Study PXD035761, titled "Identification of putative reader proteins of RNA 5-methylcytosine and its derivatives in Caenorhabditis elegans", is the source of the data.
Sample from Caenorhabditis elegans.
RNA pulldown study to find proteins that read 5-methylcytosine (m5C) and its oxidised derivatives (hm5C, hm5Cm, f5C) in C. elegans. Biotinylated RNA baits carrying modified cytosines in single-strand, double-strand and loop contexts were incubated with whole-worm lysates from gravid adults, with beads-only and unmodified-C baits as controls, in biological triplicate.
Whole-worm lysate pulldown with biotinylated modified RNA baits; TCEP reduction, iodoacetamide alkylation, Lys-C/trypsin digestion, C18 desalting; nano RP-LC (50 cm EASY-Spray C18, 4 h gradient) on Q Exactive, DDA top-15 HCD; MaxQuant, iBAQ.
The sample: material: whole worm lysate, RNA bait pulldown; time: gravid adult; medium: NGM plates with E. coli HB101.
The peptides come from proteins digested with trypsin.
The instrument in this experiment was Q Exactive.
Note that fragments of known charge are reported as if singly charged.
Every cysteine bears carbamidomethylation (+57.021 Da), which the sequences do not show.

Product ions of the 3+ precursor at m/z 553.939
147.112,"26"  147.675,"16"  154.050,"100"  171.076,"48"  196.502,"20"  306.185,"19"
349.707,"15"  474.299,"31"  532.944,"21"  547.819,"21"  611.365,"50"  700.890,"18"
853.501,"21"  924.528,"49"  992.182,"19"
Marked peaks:
474.299  y4
611.365  y5 +H
306.185  y5 2+
853.501  y7 +EL
924.528  y8 +A
547.819  y10 2+ +AV
171.076  b2-CH4SO
Ranked matches:
#1 SM[Oxidation]DSEAVAELHSVLR [90%]
PTMs: oxidation on M2
Elemental formula: C68H114N20O26S
Calculated mass: 1658.7934 Da
Share of listed intensity explained: 51%
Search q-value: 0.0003
Protein: 1-phosphatidylinositol-5-phosphate 4-kinase (ppk-2, Q9BL73)
Location: 143-157
Taxon: Caenorhabditis elegans
Precursor neutral mass: 1658.795 Da